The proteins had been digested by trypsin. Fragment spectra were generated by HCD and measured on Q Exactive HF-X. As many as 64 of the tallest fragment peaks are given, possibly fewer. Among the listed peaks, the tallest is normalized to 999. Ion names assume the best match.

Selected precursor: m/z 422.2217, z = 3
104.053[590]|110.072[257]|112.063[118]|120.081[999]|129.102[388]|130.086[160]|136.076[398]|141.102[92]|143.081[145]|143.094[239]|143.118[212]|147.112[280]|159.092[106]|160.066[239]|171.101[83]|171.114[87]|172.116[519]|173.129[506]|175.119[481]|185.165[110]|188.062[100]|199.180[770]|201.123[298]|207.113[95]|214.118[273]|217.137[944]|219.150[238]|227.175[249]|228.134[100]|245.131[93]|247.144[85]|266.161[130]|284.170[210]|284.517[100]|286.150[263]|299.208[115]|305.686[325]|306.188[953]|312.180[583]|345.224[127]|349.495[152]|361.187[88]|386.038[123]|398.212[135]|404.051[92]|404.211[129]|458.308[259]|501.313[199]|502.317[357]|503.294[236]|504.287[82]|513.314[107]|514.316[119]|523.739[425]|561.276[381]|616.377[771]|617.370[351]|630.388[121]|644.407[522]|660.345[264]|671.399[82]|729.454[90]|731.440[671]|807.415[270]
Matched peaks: {"y1": 147.112, "y2": 284.170, "y3": 398.212, "y4": 561.276, "y5": 660.345, "y6": 807.415, "y6(2+)": 404.211, "b2": 245.131, "y1-H2O": 129.102, "y1-NH3": 130.086, "y2-H2O": 266.161, "a2": 217.137, "int GGV": 214.118, "int IGG": 228.134, "int GGVF": 361.187, "immonium M": 104.053, "immonium H": 110.072, "immonium F": 120.081, "immonium Y": 136.076}
Assignment: MIGGVFVYNHK
Estimated confidence: firm
Alternative assignments: none in contention
Chemical formula: C59H89N15O14S
Mass error: -0.1 ppm
Measured neutral mass: 1263.643 Da
Stretches of unproven order: M1-I2, G3-V5